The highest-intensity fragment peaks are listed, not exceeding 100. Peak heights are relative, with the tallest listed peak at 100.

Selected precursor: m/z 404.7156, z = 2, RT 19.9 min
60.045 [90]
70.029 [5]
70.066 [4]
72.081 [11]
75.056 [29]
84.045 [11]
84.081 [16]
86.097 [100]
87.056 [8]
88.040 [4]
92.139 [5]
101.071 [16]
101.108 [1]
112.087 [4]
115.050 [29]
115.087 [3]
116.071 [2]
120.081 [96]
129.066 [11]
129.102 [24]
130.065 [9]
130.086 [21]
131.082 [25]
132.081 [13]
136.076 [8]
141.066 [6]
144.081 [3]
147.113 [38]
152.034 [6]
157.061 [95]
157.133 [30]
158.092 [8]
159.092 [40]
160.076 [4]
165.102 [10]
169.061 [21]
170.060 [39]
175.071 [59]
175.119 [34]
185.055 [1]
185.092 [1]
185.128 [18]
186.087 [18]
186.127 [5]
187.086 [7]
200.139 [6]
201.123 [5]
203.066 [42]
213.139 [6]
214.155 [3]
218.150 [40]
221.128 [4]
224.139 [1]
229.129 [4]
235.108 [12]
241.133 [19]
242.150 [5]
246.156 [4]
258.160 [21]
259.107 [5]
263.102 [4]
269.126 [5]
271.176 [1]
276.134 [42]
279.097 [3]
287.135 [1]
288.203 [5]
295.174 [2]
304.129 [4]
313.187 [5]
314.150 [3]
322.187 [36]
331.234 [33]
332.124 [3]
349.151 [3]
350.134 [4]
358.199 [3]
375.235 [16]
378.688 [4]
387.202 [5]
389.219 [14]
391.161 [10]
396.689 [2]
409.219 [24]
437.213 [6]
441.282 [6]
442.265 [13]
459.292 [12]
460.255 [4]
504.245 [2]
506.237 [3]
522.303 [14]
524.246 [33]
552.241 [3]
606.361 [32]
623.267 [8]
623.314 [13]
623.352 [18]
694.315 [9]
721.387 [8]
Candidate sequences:
* SDFQLAK (prob. 0.99)
Precursor mass error: +4.9 ppm; Explained intensity: 45%; Bond coverage: 6 of 6; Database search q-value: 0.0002; Taxon: Acetivibrio thermocellus; Residues the ladder does not order: none
Peak identities: 60.045 = a1, 84.045 = imm(Q-NH3), 84.081 = imm(K-NH3), 86.097 = imm(L/I), 88.040 = imm(D), 101.071 = imm(Q), 101.108 = imm(K), 120.081 = imm(F), 129.102 = y1-H2O, 130.086 = y1-NH3, 147.113 = y1, 175.071 = a2, 185.055 = b2-H2O, 200.139 = y2-H2O, 201.123 = y2-NH3, 203.066 = b2, 218.150 = y2, 295.174 = y5-NH3^2+, 313.187 = int QLA, 331.234 = y3, 332.124 = b3-H2O, 350.134 = b3, 389.219 = int FQL, 391.161 = int DFQ, 441.282 = y4-H2O, 442.265 = y4-NH3, 459.292 = y4, 460.255 = int FQLA, 504.245 = int DFQL, 606.361 = y5, 721.387 = y6

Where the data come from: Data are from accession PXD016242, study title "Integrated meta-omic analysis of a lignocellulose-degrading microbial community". Sample conditions: organism: SEM1b microbial consortium (Ruminiclostridium thermocellum, Coprothermobacter proteolyticus, Methanothermobacter thermautotrophicus and others); material: cells from culture; medium: spruce cellulose medium; time: 23 h. The proteins had been digested by trypsin. How were the spectra acquired? On Q Exactive, using HCD.